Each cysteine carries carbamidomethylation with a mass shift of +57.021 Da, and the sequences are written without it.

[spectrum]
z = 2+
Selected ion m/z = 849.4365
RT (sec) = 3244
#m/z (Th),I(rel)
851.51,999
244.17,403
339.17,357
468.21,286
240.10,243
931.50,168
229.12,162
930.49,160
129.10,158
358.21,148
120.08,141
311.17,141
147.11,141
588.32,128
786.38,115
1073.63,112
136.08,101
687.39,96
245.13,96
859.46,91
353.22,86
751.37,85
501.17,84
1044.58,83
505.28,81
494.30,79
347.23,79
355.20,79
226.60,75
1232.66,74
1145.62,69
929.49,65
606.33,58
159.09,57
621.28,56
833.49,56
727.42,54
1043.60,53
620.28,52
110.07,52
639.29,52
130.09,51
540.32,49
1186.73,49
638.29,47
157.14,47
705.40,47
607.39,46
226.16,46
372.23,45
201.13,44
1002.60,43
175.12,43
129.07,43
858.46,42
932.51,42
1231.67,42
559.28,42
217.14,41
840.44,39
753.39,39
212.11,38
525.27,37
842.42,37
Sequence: [-17.0265]-QQVESTLAMQNLQPK
ID confidence: confident, 99%
PTMs: cyclisation to pyroglutamate on the N-terminus
Formula: C72H120N20O25S
Precursor mass error: +7.7 ppm
Share of listed intensity explained: 34%
Bond coverage: 9 of 14
Order not fixed by the main ion series: Q1-Q2, S5-L7, Q10-L12
Assignments: 147.11 [y1] | 244.17 [y2] | 372.23 [y3] | 727.42 [y6] | 858.46 [y7] | 929.49 [y8] | 240.10 [b2] | 339.17 [b3] | 468.21 [b4] | 129.10 [y1-18] | 130.09 [y1-17] | 226.16 [y2-18] | 355.20 [y3-17] | 751.37 [b7-18] | 212.11 [a2] | 311.17 [a3] | 840.44 [parent-18^2]

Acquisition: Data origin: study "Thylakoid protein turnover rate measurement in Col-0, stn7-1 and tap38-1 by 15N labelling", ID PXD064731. Origin (species): Arabidopsis thaliana. Thylakoid proteins reduced (TCEP), alkylated (iodoacetamide), trypsin in-solution digest, C18 desalting; nano-LC (Ultimate 3000, PepMap C18) on Orbitrap Exploris 240 with a long acetonitrile gradient; 15N metabolic labelling for turnover. Conditions of this sample: strain: Col-0; genotype: wild type; treatment: 15N metabolic labelling. Digestion enzyme: trypsin. The peptide ions were fragmented by HCD; the mass spectrometer was Orbitrap Exploris 240.